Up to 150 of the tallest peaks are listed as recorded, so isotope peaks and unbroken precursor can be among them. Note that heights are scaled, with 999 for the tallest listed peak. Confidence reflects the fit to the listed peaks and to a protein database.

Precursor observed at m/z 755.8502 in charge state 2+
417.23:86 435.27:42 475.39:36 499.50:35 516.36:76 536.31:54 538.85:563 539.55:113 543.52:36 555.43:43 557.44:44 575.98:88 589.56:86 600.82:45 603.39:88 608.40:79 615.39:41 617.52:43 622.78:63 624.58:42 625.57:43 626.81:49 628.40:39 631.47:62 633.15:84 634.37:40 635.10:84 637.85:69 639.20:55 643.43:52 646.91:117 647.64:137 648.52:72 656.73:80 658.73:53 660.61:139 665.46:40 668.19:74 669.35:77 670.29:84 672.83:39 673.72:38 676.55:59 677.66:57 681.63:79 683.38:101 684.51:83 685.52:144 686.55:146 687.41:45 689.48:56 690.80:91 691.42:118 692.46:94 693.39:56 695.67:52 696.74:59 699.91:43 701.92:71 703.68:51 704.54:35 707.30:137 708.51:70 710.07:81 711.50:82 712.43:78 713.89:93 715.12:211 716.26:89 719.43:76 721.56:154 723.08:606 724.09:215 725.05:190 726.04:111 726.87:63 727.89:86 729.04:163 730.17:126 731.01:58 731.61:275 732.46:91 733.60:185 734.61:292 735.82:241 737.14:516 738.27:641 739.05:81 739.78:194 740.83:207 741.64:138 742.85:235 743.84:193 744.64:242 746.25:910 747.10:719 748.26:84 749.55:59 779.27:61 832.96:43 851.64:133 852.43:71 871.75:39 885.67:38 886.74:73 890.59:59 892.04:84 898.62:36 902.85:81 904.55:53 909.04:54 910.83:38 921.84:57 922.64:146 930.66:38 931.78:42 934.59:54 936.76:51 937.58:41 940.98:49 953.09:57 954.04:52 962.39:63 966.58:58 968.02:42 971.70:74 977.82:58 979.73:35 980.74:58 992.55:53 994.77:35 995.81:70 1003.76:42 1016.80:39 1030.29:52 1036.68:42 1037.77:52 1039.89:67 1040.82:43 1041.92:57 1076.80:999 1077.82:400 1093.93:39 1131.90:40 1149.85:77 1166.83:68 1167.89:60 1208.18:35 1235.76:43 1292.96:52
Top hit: SMSEPGYVANTAQR
Confidence: confident
PTMs: none
Molecular formula: C62H99N19O23S
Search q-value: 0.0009
Explained peaks: y4 475.39; y6 660.61; y9 979.73; y10 1076.80; y10 2+ 538.85; b4 435.27; b8 851.64; b10 1036.68; b4-H2O 417.23; b7-H2O 734.61; y5 or b6 589.56; y8 or b9 922.64; y10 isotope 1077.82

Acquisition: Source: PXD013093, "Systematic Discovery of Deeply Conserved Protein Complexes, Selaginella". Sampled organism(s): Selaginella moellendorffii. Sample conditions: run type: fraction series; material: green tissue; extract: native protein extract, size exclusion chromatography; fraction: SEC fraction 23. enzyme=trypsin. Acquisition was done on Orbitrap Fusion Lumos. Fragment masses are of low resolution, good to about 0.5 m/z.